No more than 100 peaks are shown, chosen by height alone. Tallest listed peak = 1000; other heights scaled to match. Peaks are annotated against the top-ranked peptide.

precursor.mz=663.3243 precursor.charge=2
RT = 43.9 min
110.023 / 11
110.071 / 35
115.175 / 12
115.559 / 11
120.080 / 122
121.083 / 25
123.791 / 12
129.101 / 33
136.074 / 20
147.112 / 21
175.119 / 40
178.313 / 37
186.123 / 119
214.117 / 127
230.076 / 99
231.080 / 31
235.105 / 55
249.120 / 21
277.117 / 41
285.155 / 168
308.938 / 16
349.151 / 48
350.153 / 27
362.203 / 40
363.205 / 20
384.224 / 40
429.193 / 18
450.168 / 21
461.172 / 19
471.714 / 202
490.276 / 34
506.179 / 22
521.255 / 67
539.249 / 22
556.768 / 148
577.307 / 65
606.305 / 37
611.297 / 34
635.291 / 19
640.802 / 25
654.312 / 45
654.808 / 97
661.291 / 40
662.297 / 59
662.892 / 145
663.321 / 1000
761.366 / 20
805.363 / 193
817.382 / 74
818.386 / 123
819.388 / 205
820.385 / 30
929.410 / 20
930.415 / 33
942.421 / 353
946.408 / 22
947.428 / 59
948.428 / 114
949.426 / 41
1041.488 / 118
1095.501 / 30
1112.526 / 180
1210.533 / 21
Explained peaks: [(175.119, "y1"), (490.276, "y4"), (577.307, "y5"), (805.363, "y6"), (942.421, "y7"), (471.714, "y7^2"), (1041.488, "y8"), (1112.526, "y9"), (556.768, "y9^2"), (606.305, "y10^2"), (214.117, "b2"), (285.155, "b3"), (384.224, "b4"), (1095.501, "y9-NH3"), (186.123, "a2"), (654.312, "prec-H2O^2"), (654.808, "prec-NH3^2"), (663.321, "prec^2"), (110.071, "Imm-H"), (120.080, "Imm-F"), (121.083, "Imm-F isotope")]
Suggested sequence: NVAVHC(nem)SPAFR
How sure: very strong, 99%
PTMs: N-ethylmaleimide on C6 | Theoretical neutral mass: 1324.6346 Da | Precursor mass error: -0.4 ppm | Bonds covered: 8 of 10 | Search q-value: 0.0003 | Order taken from the database: P8-F10
Probably mixed in: GGDFEGVC(nem)ASQK [z=2] - y1 147.112, b3 230.076, y3 362.203, y5 661.291, y7 817.382

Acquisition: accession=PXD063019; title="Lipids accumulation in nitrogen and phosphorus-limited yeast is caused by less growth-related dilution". Species in the dataset: Yarrowia lipolytica and Rhodotorula toruloides. Recorded for this sample: strain: IFO0880; material: cells; method: label-free data-dependent acquisition, Orbitrap Fusion Lumos. Digestion was done with trypsin. Ions fragmented via HCD.